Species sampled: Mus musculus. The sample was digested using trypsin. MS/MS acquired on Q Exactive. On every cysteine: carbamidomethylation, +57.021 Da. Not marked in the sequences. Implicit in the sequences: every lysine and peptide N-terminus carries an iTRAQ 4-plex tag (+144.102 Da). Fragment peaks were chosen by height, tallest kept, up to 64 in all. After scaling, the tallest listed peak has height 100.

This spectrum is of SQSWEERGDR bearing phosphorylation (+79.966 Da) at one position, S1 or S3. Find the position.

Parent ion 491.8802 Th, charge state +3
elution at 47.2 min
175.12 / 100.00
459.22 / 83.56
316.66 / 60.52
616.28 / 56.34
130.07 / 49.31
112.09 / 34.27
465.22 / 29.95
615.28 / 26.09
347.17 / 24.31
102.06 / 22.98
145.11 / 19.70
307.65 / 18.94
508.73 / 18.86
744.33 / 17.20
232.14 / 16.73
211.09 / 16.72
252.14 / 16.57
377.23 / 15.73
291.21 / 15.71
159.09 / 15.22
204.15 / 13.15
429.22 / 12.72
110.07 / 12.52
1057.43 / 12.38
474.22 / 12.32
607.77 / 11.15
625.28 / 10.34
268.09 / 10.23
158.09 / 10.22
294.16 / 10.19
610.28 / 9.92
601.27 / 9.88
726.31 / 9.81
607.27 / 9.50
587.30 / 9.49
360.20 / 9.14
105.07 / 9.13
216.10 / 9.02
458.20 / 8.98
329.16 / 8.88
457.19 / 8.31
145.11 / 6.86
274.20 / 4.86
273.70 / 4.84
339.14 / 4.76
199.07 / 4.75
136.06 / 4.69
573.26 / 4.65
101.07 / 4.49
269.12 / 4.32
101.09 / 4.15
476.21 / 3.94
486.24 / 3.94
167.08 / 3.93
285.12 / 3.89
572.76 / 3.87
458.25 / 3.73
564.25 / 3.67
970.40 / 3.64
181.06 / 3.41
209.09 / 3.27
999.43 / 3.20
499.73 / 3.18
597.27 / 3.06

The site turns out to be S3: SQS[+79.9663]WEERGDR. Ion(s) b1+ at 232.14 and b2+ at 360.20: match for S3, no match for S1.

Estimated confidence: secure
Fragment annotation: y1+ (175.12) | y3+ (347.17) | y4++ (252.14) | y5++ (316.66) | y7++ (474.22) | b1+ (232.14) | b2+ (360.20) | y1-NH3+ (158.09) | y3-H2O+ (329.16) | y4-NH3+ (486.24) | y5-NH3+ (615.28) | y5-H2O++ (307.65) | y8-H3PO4++ (508.73) | y9-H3PO4++ (572.76) | b3-H3PO4+ (429.22) | b9-H3PO4++ (601.27) | a1+ (204.15) | prec-H3PO4+++ (459.22) | internal-ERGD (458.20) | Q immonium (101.07) | E immonium (102.06) | R-NH3 immonium (112.09) | W immonium (159.09) | cleaved tag (145.11) | y9-H3PO4++ isotope (573.26)